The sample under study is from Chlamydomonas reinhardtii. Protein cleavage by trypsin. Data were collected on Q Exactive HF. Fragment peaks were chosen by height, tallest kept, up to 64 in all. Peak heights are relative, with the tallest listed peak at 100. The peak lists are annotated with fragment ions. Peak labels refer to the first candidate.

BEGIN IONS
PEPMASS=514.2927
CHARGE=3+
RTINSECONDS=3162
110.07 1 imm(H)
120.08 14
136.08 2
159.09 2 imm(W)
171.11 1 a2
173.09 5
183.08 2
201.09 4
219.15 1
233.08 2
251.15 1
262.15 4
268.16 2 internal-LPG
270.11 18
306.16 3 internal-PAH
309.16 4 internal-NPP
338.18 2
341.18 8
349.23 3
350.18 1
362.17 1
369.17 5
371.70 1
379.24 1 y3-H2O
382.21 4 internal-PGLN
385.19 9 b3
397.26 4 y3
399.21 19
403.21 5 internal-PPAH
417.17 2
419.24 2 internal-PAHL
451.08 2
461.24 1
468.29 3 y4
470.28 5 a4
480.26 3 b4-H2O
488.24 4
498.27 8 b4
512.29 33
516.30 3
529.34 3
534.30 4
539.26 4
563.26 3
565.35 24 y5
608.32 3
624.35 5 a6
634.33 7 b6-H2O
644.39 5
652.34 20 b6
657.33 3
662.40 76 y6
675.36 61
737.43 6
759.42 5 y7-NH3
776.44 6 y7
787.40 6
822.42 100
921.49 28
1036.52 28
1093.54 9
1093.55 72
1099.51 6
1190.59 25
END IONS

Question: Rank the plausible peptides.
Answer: PTWLPGLNPPAHLK
Match confidence: 99%

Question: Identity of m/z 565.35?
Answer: m/z 565.35 is due to y5, that is, the last 5 residues (PAHLK), charge 1+.

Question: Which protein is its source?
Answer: Chlorophyll a-b binding protein, chloroplastic (Q8S567), residues 29 to 42 (shared; other genes: 1).